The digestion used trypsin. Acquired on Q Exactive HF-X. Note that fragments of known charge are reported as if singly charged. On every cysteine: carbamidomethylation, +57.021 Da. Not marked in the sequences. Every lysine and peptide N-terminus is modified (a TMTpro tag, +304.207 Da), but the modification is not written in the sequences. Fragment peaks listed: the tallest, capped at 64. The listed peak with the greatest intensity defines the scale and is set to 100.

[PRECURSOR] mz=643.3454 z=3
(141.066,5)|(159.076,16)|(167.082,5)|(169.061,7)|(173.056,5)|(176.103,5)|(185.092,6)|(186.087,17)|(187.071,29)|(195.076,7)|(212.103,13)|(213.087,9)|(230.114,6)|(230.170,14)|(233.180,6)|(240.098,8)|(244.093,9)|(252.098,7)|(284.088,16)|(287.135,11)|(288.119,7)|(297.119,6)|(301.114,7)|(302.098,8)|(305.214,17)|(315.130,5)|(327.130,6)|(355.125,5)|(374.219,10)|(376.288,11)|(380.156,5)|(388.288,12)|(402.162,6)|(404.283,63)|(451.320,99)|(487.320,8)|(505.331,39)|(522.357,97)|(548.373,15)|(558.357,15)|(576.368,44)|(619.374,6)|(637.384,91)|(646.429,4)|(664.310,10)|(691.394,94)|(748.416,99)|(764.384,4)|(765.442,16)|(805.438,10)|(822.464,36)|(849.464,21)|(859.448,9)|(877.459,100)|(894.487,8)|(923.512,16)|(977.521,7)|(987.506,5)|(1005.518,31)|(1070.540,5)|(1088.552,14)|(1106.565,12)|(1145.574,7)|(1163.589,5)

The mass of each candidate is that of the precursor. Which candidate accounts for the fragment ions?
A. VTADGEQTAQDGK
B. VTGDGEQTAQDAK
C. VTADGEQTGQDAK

The peptide is VTADGEQTGQDAK (C). Matched b and y ions: 11 for A, 7 for B and 15 for C.

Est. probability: 0.99
Explained peaks:
141.07	TG-18 internal
159.08	TG internal
173.06	DG internal
186.09	GQ internal
187.07	AD internal
212.10	QT-18 internal
230.11	QT internal
244.09	QD internal
284.09	DGE-18 internal
287.14	QTG internal
288.12	TAD internal
297.12	GEQ-18 internal
301.11	GQD internal
302.10	DGE internal
305.21	tag ion
315.13	GEQ internal
374.22	y4-18(2+)
376.29	a1
402.16	TGQD internal
404.28	b1
451.32	y1
487.32	b2-18
505.33	b2
522.36	y2
548.37	a3
558.36	b3-18
576.37	b3
619.37	y3-18
637.38	y3
691.39	b4
748.42	b5
765.44	y4
805.44	y5-17
822.46	y5
849.46	a6
859.45	b6-18
877.46	b6
923.51	y6
977.52	a7
987.51	b7-18
1005.52	b7
1088.55	b8-18
1106.57	b8
1145.57	b9-18
1163.59	b9